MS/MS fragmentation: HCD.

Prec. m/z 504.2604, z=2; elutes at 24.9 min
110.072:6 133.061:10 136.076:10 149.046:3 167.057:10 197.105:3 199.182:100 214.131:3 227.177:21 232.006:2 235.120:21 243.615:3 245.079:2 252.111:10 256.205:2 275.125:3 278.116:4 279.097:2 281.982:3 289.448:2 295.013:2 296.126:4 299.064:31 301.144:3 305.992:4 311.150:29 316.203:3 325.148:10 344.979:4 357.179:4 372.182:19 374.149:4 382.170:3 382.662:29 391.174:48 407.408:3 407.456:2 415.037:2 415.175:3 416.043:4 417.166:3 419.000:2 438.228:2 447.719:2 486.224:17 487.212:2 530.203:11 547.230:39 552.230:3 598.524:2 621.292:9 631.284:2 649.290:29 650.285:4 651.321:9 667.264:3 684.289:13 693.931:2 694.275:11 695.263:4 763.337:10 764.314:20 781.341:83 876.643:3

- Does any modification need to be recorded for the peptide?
  No, none.

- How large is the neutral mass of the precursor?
  The calculation (m/z − 1.00728) × 2 returns 1006.506 Da.

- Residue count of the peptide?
  It contains 8 residues.

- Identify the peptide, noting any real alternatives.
  IIPHHNYN (prob. 99%)

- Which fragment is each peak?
  133.061 [y1] | 296.126 [y2] | 547.230 [y4] | 684.289 [y5] | 781.341 [y6] | 391.174 [y6(2+)] | 447.719 [y7(2+)] | 227.177 [b2] | 438.228 [b7(2+)] | 278.116 [y2-18] | 279.097 [y2-17] | 530.203 [y4-17] | 667.264 [y5-17] | 764.314 [y6-17] | 382.662 [y6-17(2+)] | 199.182 [a2] | 235.120 [internal-PH] | 252.111 [internal-HN] | 275.125 [internal-HH] | 372.182 [internal-PHH] | 415.175 [internal-HNY] | 486.224 [internal-PHHN] | 552.230 [internal-HHNY] | 649.290 [internal-PHHNY] | 110.072 [imm. H] | 136.076 [imm. Y]

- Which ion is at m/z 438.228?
  m/z: 438.228 | Ion: b7(2+) | Description: the first 7 residues (IIPHHNY), charge 2+

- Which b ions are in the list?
  b2 and b7.

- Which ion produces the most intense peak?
  m/z: 199.182 | Ion: a2 | Description: the first 2 residues (II), charge 1+, minus CO